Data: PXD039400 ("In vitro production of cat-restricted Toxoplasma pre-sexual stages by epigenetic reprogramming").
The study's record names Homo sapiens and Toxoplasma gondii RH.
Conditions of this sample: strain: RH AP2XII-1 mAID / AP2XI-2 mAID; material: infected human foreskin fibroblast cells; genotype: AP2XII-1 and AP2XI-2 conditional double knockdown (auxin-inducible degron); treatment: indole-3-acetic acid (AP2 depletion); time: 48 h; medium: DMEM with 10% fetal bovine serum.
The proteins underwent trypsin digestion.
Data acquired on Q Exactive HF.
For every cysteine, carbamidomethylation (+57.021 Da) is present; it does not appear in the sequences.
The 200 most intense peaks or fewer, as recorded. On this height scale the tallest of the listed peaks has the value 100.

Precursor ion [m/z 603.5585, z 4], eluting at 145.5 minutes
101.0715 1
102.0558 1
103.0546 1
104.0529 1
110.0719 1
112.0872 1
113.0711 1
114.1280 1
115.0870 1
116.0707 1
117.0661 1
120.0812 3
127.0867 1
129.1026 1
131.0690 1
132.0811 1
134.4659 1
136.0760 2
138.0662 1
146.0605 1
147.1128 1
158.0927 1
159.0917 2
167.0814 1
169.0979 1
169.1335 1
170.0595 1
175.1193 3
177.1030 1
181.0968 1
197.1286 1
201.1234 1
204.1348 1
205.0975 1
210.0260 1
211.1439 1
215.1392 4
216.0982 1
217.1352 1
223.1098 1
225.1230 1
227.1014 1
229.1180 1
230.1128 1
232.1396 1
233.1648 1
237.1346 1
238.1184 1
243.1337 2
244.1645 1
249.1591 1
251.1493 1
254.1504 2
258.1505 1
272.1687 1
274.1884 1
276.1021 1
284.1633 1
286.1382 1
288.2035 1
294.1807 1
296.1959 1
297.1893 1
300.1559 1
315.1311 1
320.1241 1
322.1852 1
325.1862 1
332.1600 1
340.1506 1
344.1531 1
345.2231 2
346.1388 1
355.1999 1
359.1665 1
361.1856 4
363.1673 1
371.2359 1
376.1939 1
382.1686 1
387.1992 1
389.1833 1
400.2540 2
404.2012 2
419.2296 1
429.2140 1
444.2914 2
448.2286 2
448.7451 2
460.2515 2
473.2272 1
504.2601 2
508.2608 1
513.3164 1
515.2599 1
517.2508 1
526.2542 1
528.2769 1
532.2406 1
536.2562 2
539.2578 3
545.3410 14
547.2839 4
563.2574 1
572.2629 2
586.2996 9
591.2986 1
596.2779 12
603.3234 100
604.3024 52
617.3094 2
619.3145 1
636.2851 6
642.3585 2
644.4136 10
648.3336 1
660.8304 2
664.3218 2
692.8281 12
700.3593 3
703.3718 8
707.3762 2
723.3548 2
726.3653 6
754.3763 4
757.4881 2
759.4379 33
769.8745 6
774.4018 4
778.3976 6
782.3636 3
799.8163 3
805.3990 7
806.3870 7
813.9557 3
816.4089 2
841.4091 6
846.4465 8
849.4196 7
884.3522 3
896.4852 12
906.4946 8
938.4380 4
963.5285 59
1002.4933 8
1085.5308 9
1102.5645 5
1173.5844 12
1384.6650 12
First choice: SMGLFPDKEHELPGVAVGSVEGR
Conf.: 99%
Elemental formula: C105H167N29O34S
Precursor mass error: +4.1 ppm
Bond coverage: 13 of 22
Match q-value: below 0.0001
Protein match: Poly(A) RNA export protein, putative (BN1205_019780, B9PIC9)
Protein's organism: Toxoplasma gondii
Peak labels: 175.12 -> y1, 232.14 -> y2, 361.19 -> y3, 181.10 -> y3++, 460.25 -> y4, 547.28 -> y5, 703.37 -> y7, 774.40 -> y8, 276.10 -> b3, 389.18 -> b4, 536.26 -> b5, 636.29 -> b11++, 1384.67 -> b12, 692.83 -> b12++, 769.87 -> b14++, 158.09 -> y1-NH3, 344.15 -> y3-NH3, 586.30 -> y6-H2O, 563.26 -> b10-NH3++, 508.26 -> a5, 102.06 -> Imm-E, 104.05 -> Imm-M, 110.07 -> Imm-H, 112.09 -> Imm-R-NH3, 120.08 -> Imm-F
Further peaks fit a co-eluting peptide: TRPGWQPFSPEFAYK, 3+, precursor 604.30. Ions: 147.11 -> y1, 726.37 -> b6, 754.38 -> y6, 841.41 -> y7, 1085.53 -> y9